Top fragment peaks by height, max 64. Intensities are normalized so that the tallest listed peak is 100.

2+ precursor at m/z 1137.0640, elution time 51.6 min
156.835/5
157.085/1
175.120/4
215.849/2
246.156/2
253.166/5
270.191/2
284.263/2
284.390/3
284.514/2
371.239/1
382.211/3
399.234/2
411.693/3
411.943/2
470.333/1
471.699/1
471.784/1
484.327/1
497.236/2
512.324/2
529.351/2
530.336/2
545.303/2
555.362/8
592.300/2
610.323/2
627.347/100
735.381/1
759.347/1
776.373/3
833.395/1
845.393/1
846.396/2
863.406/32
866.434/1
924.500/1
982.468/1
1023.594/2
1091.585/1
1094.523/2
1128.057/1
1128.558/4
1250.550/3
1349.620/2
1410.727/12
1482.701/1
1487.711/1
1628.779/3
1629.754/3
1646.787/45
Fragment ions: 175.12 is y1+ +R, 776.37 is y7+, 863.41 is y8+ +S, 1250.55 is y12+, 1349.62 is y13+ +V, 1646.79 is y16+ +PSL, 270.19 is b2+ +LR, 399.23 is b3+ +E, 512.32 is b4+ +L, 627.35 is b5+ +D, 1023.59 is b9+, 1410.73 is b13+, 759.35 is y7-NH3+, 845.39 is y8-H2O+, 1628.78 is y16-H2O+, 1629.75 is y16-NH3+, 253.17 is b2-NH3+, 382.21 is b3-NH3+, 610.32 is b5-NH3+, 371.24 is a3+, 484.33 is a4+, 1128.06 is prec-H2O++, 1128.56 is prec-NH3++
Leading candidate: LRELDPSLVSANDSPSGMQTR
Estimated confidence: good, 90%
Alternative assignments: none
Modifications: none
Theoretical neutral mass: 2272.1118 Da
Mass error: +0.7 ppm
Matched intensity: 81%
Bonds covered: 9 of 20
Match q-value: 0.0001
Organism: Homo sapiens
Residues the ladder does not order: L1-R2, P6-L8, S10-D13, P15-T20

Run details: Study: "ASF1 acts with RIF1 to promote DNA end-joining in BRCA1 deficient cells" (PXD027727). The specimen is from Homo sapiens. Recorded for this sample: strain: HEK293T; material: cells; genotype: SFB tag knock-in at endogenous RIF1 N-terminus; treatment: bait: SFB-RIF1; extract: soluble fraction, tandem affinity purification. The peptides result from digestion with trypsin. Spectra were recorded on Q Exactive HF using HCD fragmentation.